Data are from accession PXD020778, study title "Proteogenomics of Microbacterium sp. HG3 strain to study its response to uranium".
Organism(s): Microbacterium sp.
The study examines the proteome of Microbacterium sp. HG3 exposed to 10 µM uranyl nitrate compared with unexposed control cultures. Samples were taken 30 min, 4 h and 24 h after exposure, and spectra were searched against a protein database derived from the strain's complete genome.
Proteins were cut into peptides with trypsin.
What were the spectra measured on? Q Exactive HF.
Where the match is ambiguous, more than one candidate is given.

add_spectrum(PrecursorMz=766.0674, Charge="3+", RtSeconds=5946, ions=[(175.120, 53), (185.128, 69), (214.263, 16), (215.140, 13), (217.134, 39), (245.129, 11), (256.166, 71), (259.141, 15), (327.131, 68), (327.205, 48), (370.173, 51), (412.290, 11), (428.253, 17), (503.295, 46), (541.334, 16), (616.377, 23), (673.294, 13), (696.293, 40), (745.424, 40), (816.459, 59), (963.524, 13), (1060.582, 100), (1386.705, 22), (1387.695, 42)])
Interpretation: ALAALTPSGQPNDPFAELSQLR, probability 99%
Calculated mass: 2295.1859 Da
Backbone bonds with an ion: 12 of 21
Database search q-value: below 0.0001
Observed mass: 2295.180 Da
Order taken from the database: A1-L2, L5-T6, P7-Q10, P11-D13, S19-L21
Peak assignments:
175.120,y(1)
185.128,b(2)
215.140,int LT
217.134,int PF-CO
245.129,int PF
256.166,b(3)
327.131,int PND
327.205,b(4)
370.173,int PSGQ
503.295,y(4)
541.334,b(6)
616.377,y(5)
745.424,y(6)
816.459,y(7)
963.524,y(8)
1060.582,y(9)
1386.705,y(12)